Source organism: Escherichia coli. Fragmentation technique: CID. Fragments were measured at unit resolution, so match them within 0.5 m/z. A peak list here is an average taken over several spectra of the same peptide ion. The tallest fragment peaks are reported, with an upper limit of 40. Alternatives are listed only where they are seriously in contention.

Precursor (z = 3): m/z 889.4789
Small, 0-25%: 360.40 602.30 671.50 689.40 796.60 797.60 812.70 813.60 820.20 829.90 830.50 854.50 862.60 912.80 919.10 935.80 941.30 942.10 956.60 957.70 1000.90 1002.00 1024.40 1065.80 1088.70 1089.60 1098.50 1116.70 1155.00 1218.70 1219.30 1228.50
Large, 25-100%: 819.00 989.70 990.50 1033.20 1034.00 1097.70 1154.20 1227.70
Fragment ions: b3 (360.40), b5 (602.30), b6-H2O (671.50), b6 (689.40), y8 (796.60), y8 iso1 (797.60), y15²⁺ (812.70), y23³⁺ (819.00), y17²⁺ (912.80), y18²⁺ (941.30), y19²⁺ (989.70), y20²⁺ (1033.20), y21-H2O²⁺ (1088.70), y21²⁺ (1097.70), y22²⁺ (1154.20), y23-H2O²⁺ (1218.70), y23²⁺ (1227.70)
Best match: IVFLESPGSITM[Oxidation]EVHDVPAIVAAVR
Est. probability: 0.90
Competing matches: nothing close
Modifications: oxidation on M12 | Elemental formula: C120H196N30O36S | Theoretical neutral mass: 2665.4149 Da | From protein: Cystathionine beta-lyase MetC (metC, P06721) | Position in protein: 150-174 | Order taken from the database: I1-V2, S9-I10, T11-V17, P18-R25